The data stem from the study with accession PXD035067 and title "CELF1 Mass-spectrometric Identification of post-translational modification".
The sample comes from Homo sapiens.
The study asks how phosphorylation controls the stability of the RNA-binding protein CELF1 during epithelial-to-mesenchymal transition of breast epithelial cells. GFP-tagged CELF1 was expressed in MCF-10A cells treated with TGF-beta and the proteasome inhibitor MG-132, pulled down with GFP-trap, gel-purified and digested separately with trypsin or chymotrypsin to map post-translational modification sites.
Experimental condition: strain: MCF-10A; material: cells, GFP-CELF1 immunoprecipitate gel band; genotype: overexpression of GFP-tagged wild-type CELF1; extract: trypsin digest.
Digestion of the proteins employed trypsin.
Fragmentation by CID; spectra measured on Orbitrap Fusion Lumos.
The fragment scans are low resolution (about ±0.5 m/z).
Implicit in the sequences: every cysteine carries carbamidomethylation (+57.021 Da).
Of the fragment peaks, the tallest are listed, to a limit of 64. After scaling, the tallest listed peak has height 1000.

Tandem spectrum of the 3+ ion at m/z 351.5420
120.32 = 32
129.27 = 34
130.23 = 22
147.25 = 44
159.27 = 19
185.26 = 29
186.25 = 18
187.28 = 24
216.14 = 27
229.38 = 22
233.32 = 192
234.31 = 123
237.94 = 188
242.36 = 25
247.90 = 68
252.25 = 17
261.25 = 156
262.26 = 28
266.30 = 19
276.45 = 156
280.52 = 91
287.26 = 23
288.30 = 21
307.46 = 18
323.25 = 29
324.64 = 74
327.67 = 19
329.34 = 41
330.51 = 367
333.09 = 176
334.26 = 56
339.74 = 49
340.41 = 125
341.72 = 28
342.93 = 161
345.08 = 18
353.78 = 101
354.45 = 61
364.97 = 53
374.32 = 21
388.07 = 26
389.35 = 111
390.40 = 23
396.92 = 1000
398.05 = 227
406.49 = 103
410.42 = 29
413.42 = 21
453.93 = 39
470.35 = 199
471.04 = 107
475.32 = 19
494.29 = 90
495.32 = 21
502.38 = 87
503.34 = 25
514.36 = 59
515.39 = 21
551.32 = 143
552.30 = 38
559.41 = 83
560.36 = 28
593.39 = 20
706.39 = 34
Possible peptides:
1. KLFIGM(+15.99)ISK, probability 99%
Elemental formula: C49H85N11O12S; Theoretical neutral mass: 1051.6100 Da; Precursor error: -5.5 ppm; Explained intensity: 27%; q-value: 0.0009; From protein: CUGBP Elav-like family member 1 (CELF1, Q92879); Order not shown by the fragments: K1-L2
Identified fragments:
147.25 → y1
216.14 → y2-H2O
242.36 → b2
276.45 → y5++
280.52 → b5++
333.09 → y6++
353.78 → b6++
389.35 → b3
390.40 → b3 iso1
406.49 → y7++
410.42 → b7++
494.29 → y4
495.32 → y4 iso1
502.38 → b4
503.34 → b4 iso1
551.32 → y5
552.30 → y5 iso1
559.41 → b5
560.36 → b5 iso1
706.39 → b6